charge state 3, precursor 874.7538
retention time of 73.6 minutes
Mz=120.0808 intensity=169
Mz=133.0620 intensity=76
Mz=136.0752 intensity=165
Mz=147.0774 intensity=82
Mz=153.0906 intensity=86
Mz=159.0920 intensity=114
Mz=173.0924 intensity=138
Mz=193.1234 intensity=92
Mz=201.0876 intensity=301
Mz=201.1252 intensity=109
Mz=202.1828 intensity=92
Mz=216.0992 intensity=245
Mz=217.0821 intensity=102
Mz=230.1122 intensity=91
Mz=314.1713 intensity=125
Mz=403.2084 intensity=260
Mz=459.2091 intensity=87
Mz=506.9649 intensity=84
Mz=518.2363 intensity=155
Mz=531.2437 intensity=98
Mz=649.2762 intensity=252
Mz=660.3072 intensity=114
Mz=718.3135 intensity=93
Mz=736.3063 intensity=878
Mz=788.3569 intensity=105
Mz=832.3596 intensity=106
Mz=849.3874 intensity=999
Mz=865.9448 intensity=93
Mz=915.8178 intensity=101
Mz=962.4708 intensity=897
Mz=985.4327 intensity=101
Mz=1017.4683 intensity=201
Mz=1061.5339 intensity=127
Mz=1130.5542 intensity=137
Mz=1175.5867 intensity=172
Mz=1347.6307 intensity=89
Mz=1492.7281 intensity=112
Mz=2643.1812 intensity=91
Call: AELSQMQTQISETNVILSMDNNR
Confidence: 99%
Modified residues: none | Elemental formula: C106H180N32O41S2 | Monoisotopic mass: 2621.2425 Da | Precursor error: -1.1 ppm | Bonds covered: 14 of 22 | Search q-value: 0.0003 | Source protein: Keratin, type II cytoskeletal 1 (KRT1, P04264) | Position in protein: 321-343 | Species: Homo sapiens | Residues whose order the peaks leave open: A1-E2, S4-M6, T8-Q9, S11-T13, N21-R23
Peak identities: 849.3874 y(7) | 962.4708 y(8) | 736.3063 y(6) | 201.0876 b(2) | 403.2084 y(3) | 649.2762 y(5) | 216.0992 internal SQ | 1017.4683 b(9) | 1175.5867 y(10) | 518.2363 y(4) | 173.0924 a(2) | 1130.5542 b(10) | 1061.5339 y(9) | 314.1713 b(3) | 660.3072 b(6) | 1492.7281 y(13) | 201.1252 internal LS | 832.3596 y(7)-NH3 | 788.3569 b(7) | 217.0821 internal SE | 230.1122 internal QT

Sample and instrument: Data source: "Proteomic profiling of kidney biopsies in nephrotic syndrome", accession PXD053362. Organism: Homo sapiens. Sample conditions: material: laser-microdissected kidney biopsy tissue (FFPE); clinical group: idiopathic nephrotic syndrome. The protein sample was treated with trypsin for digestion. Data were collected with HCD fragmentation on Orbitrap Exploris 480.